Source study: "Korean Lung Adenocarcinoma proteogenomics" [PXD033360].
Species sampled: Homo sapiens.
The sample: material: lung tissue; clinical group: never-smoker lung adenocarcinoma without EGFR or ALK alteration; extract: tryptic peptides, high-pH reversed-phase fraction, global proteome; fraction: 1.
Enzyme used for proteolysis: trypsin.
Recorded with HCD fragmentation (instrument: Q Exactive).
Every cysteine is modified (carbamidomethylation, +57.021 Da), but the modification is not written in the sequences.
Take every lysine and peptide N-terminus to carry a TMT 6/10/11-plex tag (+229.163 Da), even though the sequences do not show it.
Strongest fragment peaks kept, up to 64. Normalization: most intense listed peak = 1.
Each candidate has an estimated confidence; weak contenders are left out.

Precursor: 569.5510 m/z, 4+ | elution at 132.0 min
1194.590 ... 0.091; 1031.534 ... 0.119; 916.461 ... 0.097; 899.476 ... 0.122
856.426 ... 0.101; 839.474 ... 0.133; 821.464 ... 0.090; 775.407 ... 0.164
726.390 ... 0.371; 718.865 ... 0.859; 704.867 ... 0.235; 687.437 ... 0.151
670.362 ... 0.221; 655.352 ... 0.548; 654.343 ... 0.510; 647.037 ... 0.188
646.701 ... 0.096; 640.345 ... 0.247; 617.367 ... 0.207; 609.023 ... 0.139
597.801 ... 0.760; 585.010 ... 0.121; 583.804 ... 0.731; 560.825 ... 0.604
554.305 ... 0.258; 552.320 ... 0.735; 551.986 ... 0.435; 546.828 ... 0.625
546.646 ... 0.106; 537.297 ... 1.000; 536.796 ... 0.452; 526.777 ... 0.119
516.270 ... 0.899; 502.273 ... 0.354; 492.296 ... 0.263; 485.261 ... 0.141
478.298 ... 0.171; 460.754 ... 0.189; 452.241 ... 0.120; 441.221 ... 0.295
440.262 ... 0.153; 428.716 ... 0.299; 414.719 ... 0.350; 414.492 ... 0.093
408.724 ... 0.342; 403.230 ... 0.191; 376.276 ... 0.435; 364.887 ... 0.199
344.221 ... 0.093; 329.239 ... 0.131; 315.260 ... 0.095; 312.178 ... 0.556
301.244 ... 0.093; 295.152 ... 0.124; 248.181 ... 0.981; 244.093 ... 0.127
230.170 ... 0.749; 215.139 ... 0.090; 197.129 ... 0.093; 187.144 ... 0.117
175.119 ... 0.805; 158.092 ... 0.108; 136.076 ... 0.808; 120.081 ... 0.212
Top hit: VSREDSQYLELATLEHR
Confidence: near certain, 99%
Mods: only the fixed ones; Error: -2.6 ppm; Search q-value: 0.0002; Protein's organism: Homo sapiens
Fragment annotation:
1194.590 ... 0.091 b(8); 1031.534 ... 0.119 b(7); 916.461 ... 0.097 none; 899.476 ... 0.122 none
856.426 ... 0.101 none; 839.474 ... 0.133 y(7); 821.464 ... 0.090 y(7)-H2O; 775.407 ... 0.164 b(11)^2+
726.390 ... 0.371 y(6); 718.865 ... 0.859 b(10)^2+; 704.867 ... 0.235 none; 687.437 ... 0.151 none
670.362 ... 0.221 none; 655.352 ... 0.548 y(5); 654.343 ... 0.510 b(9)^2+; 647.037 ... 0.188 none
646.701 ... 0.096 none; 640.345 ... 0.247 none; 617.367 ... 0.207 none; 609.023 ... 0.139 none
597.801 ... 0.760 b(8)^2+; 585.010 ... 0.121 none; 583.804 ... 0.731 none; 560.825 ... 0.604 none
554.305 ... 0.258 y(4); 552.320 ... 0.735 none; 551.986 ... 0.435 none; 546.828 ... 0.625 none
546.646 ... 0.106 none; 537.297 ... 1.000 none; 536.796 ... 0.452 none; 526.777 ... 0.119 none
516.270 ... 0.899 b(7)^2+; 502.273 ... 0.354 none; 492.296 ... 0.263 none; 485.261 ... 0.141 none
478.298 ... 0.171 none; 460.754 ... 0.189 none; 452.241 ... 0.120 b(6)^2+; 441.221 ... 0.295 y(3)
440.262 ... 0.153 none; 428.716 ... 0.299 none; 414.719 ... 0.350 none; 414.492 ... 0.093 none
408.724 ... 0.342 b(5)^2+; 403.230 ... 0.191 none; 376.276 ... 0.435 none; 364.887 ... 0.199 none
344.221 ... 0.093 none; 329.239 ... 0.131 b(1); 315.260 ... 0.095 none; 312.178 ... 0.556 y(2)
301.244 ... 0.093 a(1); 295.152 ... 0.124 y(2)-NH3; 248.181 ... 0.981 none; 244.093 ... 0.127 none
230.170 ... 0.749 intact tag; 215.139 ... 0.090 internal TL; 197.129 ... 0.093 internal TL-H2O; 187.144 ... 0.117 internal TL-CO
175.119 ... 0.805 y(1); 158.092 ... 0.108 y(1)-NH3; 136.076 ... 0.808 imm. Y; 120.081 ... 0.212 none